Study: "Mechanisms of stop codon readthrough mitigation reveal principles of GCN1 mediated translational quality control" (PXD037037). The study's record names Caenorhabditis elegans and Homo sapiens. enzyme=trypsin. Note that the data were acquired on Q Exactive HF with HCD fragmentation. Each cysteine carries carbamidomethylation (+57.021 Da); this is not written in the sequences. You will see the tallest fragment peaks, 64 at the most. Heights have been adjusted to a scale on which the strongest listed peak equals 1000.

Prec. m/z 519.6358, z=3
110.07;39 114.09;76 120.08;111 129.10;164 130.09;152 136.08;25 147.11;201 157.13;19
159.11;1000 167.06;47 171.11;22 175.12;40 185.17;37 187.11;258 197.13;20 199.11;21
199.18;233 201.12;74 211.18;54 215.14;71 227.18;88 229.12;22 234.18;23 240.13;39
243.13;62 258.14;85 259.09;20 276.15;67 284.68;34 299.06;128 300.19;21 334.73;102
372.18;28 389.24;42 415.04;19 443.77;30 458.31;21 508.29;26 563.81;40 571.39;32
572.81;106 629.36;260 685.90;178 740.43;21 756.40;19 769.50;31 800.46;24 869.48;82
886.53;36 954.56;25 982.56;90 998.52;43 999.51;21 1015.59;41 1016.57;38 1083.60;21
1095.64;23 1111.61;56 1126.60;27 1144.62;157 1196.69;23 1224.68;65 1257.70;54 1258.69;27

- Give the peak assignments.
  147.11 = y1 | 276.15 = y2 | 389.24 = y3 | 886.53 = y7 | 443.77 = y7²⁺ | 1015.59 = y8 | 508.29 = y8²⁺ | 1144.62 = y9 | 572.81 = y9²⁺ | 1257.70 = y10 | 629.36 = y10²⁺ | 685.90 = y11²⁺ | 187.11 = b2 | 300.19 = b3 | 129.10 = y1-H2O | 130.09 = y1-NH3 | 258.14 = y2-H2O | 1126.60 = y9-H2O | 563.81 = y9-H2O²⁺ | 159.11 = a2 | 199.18 = internal-IL-CO | 201.12 = internal-VE-CO | 215.14 = internal-LE-CO | 227.18 = internal-IL | 229.12 = internal-VE | 243.13 = internal-LE | 259.09 = internal-EE | 372.18 = internal-LEE

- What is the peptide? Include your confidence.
  1. SVILEEIRVELEK: 0.99

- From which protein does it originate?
  Small ribosomal subunit protein mS26 (mrps-26, Q95QS3, Caenorhabditis elegans), residues 147 to 159.

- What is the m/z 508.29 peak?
  Assignment for m/z 508.29: y8²⁺, i.e. the last 8 residues (EIRVELEK), charge 2+.